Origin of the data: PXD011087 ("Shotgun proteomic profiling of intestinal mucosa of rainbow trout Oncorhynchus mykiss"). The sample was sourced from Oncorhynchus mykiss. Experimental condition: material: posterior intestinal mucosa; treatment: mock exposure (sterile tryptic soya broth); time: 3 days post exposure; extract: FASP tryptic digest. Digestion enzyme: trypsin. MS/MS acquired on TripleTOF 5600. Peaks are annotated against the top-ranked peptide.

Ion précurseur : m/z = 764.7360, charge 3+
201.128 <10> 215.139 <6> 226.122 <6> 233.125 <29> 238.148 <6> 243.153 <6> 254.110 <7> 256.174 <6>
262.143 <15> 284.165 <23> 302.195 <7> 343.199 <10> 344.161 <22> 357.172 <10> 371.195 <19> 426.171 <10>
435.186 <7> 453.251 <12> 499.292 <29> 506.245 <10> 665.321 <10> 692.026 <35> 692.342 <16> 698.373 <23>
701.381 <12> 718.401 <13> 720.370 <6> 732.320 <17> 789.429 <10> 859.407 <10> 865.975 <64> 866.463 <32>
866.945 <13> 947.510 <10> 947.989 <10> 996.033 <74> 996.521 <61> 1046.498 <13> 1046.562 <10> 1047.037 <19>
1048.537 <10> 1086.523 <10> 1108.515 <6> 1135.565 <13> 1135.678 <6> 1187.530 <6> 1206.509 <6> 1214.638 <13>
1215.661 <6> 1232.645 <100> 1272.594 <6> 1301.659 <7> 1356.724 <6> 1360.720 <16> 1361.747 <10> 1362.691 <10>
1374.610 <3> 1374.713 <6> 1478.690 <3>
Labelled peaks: 201.13: b2; 215.14: int TL; 262.14: y2; 284.17: b3-H2O; 371.20: int PSSV; 499.29: int PSSVK; 701.38: y6-NH3; 718.40: y6; 789.43: y7; 865.98: y17²⁺; 947.51: y18²⁺; 996.03: y19²⁺; 1046.56: y20²⁺; 1048.54: y10; 1135.57: y11; 1214.64: y12-H2O; 1232.65: y12; 1360.72: y13
Candidate peptides: {"VTTPYPSSVKPSATSATLELDK": "99%"}
PTMs: none; Formula: C101H166N24O36; Mass error: -1.5 ppm; Explained intensity: 47%; Precursor neutral mass: 2291.186 Da